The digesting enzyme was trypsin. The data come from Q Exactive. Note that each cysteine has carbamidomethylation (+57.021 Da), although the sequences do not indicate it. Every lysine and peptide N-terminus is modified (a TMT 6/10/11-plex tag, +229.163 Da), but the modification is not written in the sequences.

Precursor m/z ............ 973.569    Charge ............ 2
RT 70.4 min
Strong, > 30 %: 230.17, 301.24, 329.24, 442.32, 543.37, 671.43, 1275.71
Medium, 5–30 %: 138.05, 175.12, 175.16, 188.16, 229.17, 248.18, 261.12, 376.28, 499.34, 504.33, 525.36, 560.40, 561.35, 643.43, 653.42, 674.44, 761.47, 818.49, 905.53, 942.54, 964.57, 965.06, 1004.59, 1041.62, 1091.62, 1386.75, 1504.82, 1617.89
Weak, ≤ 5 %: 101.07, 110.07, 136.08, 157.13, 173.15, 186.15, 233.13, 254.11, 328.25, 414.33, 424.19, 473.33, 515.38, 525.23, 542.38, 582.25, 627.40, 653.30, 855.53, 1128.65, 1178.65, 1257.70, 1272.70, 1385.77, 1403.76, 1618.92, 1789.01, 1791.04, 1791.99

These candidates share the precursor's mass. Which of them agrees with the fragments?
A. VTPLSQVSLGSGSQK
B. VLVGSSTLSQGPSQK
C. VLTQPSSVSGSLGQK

Pick C, VLTQPSSVSGSLGQK. Match counts for b and y ions: 8 for A, 6 for B and 23 for C.

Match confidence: 99%
Annotation:
101.07 imm. Q
230.17 tag ion
301.24 a1
329.24 b1
376.28 y1
414.33 a2
442.32 b2
504.33 y2
515.38 a3
525.36 b3-H2O
543.37 b3
561.35 y3
643.43 a4
653.42 b4-H2O
671.43 b4
674.44 y4
761.47 y5
818.49 y6
905.53 y7
942.54 b7
964.57 parent-H2O(2+)
965.06 parent-NH3(2+)
1004.59 y8
1041.62 b8
1091.62 y9
1128.65 b9
1178.65 y10
1257.70 y11-H2O
1272.70 b11
1275.71 y11
1385.77 b12
1386.75 y12-NH3
1403.76 y12
1504.82 y13
1617.89 y14